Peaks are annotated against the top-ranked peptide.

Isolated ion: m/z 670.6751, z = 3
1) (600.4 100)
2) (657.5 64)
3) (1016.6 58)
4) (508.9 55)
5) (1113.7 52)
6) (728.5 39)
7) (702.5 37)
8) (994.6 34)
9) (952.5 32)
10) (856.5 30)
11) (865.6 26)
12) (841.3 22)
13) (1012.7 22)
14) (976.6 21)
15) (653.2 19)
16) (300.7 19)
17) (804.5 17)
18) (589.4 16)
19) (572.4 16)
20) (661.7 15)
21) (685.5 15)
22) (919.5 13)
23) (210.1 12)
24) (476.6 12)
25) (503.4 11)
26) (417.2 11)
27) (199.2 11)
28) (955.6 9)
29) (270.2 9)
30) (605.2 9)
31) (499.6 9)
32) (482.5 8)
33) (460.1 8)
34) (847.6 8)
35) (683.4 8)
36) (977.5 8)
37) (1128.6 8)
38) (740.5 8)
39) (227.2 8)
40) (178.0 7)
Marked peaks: y5 at 503.4; y6 +P at 600.4; y6^2 at 300.7; y8 +GM[Oxidation] at 804.5; y9 +D at 919.5; y10 +P at 1016.6; y10^2 at 508.9; b5 at 589.4; b6 +L at 702.5; b7 +Y at 865.6; b8 +E at 994.6; y11-NH3 at 1128.6; b5-NH3 at 572.4; b6-NH3 at 685.5; b7-H2O at 847.6; b8-H2O at 976.6
Sequence: QHPILLYEPDGM[Oxidation]PGTLGR [very high, 99%]
PTMs: oxidation on M12
Formula: C89H140N24O27S
Calculated mass: 2009.0040 Da
Mass error: -0.3 ppm
Share of listed intensity explained: 51%
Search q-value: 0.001
Precursor neutral mass: 2009.003 Da

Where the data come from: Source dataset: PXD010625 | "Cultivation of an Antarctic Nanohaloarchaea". Experimental condition: run type: fraction series; organism: Candidatus Nanohaloarchaeum antarcticus with Halorubrum lacusprofundi (enrichment co-culture); material: cells (whole cell protein extract); extract: SDS-PAGE gel slice, in-gel trypsin digest; fraction: gel slice above 315 kDa. Protease for the digest: trypsin. Run on Orbitrap Fusion Lumos. MS2 resolution: low (0.5 m/z tolerance).